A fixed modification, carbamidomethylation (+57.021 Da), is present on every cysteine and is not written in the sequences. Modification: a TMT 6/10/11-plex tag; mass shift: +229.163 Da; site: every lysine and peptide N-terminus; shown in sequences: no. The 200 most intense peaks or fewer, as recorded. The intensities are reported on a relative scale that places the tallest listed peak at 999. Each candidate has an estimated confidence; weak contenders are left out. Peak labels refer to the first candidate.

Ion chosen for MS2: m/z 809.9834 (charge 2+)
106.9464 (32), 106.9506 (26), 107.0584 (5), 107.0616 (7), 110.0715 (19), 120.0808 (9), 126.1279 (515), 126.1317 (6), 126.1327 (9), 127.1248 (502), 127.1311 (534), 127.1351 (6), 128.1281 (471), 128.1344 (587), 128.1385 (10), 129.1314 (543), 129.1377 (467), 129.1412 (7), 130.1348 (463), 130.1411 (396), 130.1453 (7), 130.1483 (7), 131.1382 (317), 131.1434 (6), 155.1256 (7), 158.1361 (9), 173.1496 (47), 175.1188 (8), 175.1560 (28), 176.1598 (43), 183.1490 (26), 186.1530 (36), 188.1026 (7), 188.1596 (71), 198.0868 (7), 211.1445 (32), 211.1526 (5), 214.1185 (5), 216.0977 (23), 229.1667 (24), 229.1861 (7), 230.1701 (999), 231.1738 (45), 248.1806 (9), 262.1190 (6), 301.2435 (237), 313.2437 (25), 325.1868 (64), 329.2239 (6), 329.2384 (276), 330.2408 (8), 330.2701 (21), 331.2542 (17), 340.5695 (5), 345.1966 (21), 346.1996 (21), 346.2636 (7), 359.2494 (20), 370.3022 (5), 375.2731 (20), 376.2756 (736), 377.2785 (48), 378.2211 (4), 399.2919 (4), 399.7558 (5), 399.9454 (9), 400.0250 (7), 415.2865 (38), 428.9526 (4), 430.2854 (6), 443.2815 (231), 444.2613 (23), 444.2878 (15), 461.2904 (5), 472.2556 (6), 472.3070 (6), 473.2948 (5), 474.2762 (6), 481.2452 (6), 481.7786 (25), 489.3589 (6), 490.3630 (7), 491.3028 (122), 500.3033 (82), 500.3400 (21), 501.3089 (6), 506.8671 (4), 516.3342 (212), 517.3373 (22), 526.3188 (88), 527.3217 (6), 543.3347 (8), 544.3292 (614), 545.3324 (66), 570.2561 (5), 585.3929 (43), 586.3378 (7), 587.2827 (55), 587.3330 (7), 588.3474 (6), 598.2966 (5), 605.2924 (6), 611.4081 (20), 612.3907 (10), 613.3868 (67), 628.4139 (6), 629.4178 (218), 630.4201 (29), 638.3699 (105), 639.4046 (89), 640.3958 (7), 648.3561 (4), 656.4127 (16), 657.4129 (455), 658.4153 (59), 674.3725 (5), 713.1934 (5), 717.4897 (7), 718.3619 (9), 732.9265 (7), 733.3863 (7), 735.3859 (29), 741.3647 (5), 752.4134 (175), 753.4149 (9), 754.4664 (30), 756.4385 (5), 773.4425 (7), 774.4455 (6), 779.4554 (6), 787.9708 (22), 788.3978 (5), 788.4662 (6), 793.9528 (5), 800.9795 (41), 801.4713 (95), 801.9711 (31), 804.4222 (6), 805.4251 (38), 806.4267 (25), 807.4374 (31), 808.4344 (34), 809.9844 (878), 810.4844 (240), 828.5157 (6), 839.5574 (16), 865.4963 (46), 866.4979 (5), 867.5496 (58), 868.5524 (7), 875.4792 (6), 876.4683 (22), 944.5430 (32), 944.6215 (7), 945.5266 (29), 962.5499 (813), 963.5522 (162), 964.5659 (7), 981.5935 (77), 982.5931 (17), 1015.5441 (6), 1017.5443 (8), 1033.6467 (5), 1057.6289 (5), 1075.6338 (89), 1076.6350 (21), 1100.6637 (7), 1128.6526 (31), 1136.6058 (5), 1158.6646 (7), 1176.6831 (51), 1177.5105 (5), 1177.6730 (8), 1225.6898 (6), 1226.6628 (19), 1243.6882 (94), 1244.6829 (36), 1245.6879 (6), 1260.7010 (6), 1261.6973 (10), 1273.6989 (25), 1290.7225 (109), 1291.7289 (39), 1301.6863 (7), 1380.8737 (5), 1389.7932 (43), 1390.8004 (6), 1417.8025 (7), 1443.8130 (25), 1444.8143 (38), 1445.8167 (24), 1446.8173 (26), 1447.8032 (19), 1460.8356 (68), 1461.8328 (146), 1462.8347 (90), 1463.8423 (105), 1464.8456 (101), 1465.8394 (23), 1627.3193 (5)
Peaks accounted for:
  376.2756 y1 +K
  491.3028 y2 +D
  638.3699 y3 +F
  752.4134 y4 +N
  865.4963 y5 +L
  962.5499 y6 +P
  481.7786 y6^2+
  1075.6338 y7 +L
  1176.6831 y8 +T
  1290.7225 y9 +N
  329.2384 b1 +V
  443.2815 b2 +N
  544.3292 b3 +T
  657.4129 b4 +L
  754.4664 b5 +P
  867.5496 b6 +L
  981.5935 b7 +N
  1128.6526 b8 +F
  1243.6882 b9 +D
  359.2494 y1-NH3
  473.2948 y2-H2O
  474.2762 y2-NH3
  735.3859 y4-NH3
  944.5430 y6-H2O
  945.5266 y6-NH3
  1057.6289 y7-H2O
  1158.6646 y8-H2O
  1273.6989 y9-NH3
  526.3188 b3-H2O
  639.4046 b4-H2O
  1226.6628 b9-NH3
  301.2435 a1
  415.2865 a2
  516.3342 a3
  629.4178 a4
  839.5574 a6
  1100.6637 a8
  800.9795 prec-H2O^2+
  801.4713 prec-NH3^2+
  809.9844 prec^2+
  183.1490 int(LP-CO)
  188.1026 int(NT-CO)
  198.0868 int(NT-H2O)
  211.1445 int(LP)
  216.0977 int(NT)
  262.1190 int(NF)
  325.1868 int(PLN)
  472.2556 int(PLNF)
  587.2827 int(PLNFD)
  120.0808 Imm-F
  230.1701 intact tag
  126.1279 reporter
  126.1317 reporter
  126.1327 reporter
  127.1248 reporter
  127.1311 reporter
  127.1351 reporter
  128.1281 reporter
  128.1344 reporter
  128.1385 reporter
  129.1314 reporter
  129.1377 reporter
  129.1412 reporter
  130.1348 reporter
  130.1411 reporter
  130.1453 reporter
  130.1483 reporter
  131.1382 reporter
  131.1434 reporter
  231.1738 intact tag 13C
  330.2408 b1 13C
  377.2785 y1 13C
  444.2878 b2 13C
  517.3373 a3 13C
  527.3217 b3-H2O 13C
  545.3324 b3 13C
  630.4201 a4 13C
  658.4153 b4 13C
  753.4149 y4 13C
  801.9711 prec-NH3^2+ 13C
  810.4844 prec^2+ 13C
  866.4979 y5 13C
  868.5524 b6 13C
  963.5522 y6 13C
  982.5931 b7 13C
  1076.6350 y7 13C
  1244.6829 b9 13C
  1245.6879 b9 13C2
  1291.7289 y9 13C
First choice: VNTLPLNFDK
How sure: secure
Modified residues: only the fixed ones | Elemental formula: C69[13C]8H125N15[15N]2O20 | Calculated monoisotopic mass: 1617.9496 Da | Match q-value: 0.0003 | Order taken from the database: none

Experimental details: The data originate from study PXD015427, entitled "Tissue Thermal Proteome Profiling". The sample originates from Rattus norvegicus. The sample was digested using trypsin. Recorded with HCD fragmentation (instrument: Q Exactive).